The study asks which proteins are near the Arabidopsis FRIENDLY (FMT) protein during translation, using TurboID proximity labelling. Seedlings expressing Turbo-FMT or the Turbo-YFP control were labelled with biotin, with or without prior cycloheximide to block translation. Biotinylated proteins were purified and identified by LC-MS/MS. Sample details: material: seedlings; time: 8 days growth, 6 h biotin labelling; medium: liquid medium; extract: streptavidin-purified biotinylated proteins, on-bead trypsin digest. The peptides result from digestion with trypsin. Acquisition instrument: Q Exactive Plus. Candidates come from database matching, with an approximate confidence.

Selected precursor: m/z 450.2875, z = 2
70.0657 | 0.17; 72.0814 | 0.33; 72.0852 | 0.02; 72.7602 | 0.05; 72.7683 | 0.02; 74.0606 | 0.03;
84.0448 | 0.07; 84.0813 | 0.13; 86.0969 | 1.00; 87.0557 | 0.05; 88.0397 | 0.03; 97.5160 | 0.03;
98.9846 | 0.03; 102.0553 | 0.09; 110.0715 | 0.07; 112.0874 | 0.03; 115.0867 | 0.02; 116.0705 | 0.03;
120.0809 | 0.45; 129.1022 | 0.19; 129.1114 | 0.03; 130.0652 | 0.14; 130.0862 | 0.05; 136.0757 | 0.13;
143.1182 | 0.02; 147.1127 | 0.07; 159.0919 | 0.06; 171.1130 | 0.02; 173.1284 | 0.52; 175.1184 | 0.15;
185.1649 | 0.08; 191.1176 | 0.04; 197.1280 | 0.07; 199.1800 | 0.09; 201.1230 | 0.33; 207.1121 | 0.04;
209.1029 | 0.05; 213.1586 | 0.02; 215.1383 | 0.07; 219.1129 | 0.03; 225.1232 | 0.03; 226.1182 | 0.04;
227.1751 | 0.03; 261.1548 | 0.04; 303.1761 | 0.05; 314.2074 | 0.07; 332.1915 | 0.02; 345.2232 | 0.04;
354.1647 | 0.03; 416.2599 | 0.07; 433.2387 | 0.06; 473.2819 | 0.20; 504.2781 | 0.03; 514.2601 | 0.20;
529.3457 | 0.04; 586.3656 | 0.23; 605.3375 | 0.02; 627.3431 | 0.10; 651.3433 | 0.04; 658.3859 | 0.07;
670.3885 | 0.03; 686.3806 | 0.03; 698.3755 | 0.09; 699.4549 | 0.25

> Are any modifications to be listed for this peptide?
Nope.

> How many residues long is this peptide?
The peptide is 8 residues long.

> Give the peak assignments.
{"immonium V": 72.0814, "immonium Q-17": 84.0448, "immonium L/I": 86.0969, "immonium R-17": 112.0874, "int. AV-28": 143.1182, "int. AV": 171.1130, "a2": 173.1284, "y1": 175.1184, "int. LL-28": 199.1800, "b2": 201.1230, "int. LL": 227.1751, "b3": 314.2074, "y3": 345.2232, "y4": 473.2819, "y5": 586.3656, "y6": 699.4549}

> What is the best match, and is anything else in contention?
SLLIQAVR
ID confidence: 95%

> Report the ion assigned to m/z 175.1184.
The ion observed at m/z 175.1184 is y1. It represents the last residue (R), charge 1+.

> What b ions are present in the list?
b2 and b3.